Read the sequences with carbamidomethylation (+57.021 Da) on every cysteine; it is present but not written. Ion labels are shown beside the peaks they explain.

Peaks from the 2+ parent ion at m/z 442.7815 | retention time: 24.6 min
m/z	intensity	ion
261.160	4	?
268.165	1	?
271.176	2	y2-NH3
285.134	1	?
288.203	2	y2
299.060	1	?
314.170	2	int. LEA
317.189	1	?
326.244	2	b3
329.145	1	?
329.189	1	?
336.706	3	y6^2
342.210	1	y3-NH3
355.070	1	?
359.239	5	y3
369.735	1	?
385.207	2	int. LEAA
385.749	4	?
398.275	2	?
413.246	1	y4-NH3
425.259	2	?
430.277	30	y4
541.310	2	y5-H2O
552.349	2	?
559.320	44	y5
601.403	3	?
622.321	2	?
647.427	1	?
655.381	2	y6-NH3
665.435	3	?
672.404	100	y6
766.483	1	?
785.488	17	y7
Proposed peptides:
- VLLEAALR - 99%
Modifications: none
Chemical formula: C40H73N11O11
Calculated mass: 883.5491 Da
Error: -0.7 ppm
Bond coverage: 6 of 7
Precursor neutral mass: 883.548 Da
Stretches of unproven order: L7-R8

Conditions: The peptides come from proteins digested with trypsin. Run on Orbitrap Exploris 480, fragmented with HCD.